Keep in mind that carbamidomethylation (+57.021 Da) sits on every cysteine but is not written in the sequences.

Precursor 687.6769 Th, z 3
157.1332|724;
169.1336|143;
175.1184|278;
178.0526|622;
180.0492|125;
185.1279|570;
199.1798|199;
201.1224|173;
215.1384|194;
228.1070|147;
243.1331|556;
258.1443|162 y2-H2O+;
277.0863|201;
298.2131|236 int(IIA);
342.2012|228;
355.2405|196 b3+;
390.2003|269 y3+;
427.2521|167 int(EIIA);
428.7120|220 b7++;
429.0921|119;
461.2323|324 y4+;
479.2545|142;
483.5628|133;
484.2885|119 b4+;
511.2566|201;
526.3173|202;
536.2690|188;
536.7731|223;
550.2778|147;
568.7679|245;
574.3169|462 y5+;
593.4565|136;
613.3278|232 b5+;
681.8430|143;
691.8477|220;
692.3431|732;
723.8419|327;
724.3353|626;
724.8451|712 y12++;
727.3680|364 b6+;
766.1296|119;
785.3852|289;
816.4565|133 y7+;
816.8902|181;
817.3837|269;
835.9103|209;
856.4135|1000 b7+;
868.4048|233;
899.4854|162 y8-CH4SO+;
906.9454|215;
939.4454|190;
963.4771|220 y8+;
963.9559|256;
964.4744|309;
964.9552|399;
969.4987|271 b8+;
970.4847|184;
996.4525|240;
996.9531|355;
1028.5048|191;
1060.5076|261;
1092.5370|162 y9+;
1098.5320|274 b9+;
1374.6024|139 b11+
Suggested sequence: RVVEENELEM(ox)EIIANEK
Match probability: 99%
Alternative assignments: n/a
Modified residues: oxidation on M10
Molecular formula: C86H145N23O33S
Calculated monoisotopic mass: 2060.0096 Da
Precursor mass error: -0.3 ppm
Source protein: UTP--glucose-1-phosphate uridylyltransferase (ASPBRDRAFT_59659, A0A1L9U4G0)
Species: Aspergillus brasiliensis
Order not fixed by the main ion series: R1-V3, N15-K17

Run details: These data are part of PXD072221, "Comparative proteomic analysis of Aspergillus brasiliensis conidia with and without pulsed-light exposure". Species of origin: Aspergillus brasiliensis CBS 101740. Sample conditions: strain: CBS 101740; material: conidia; treatment: pulsed light; dose: 1.24 J/cm2. Protein cleavage by trypsin. Instrument of acquisition: Q Exactive HF.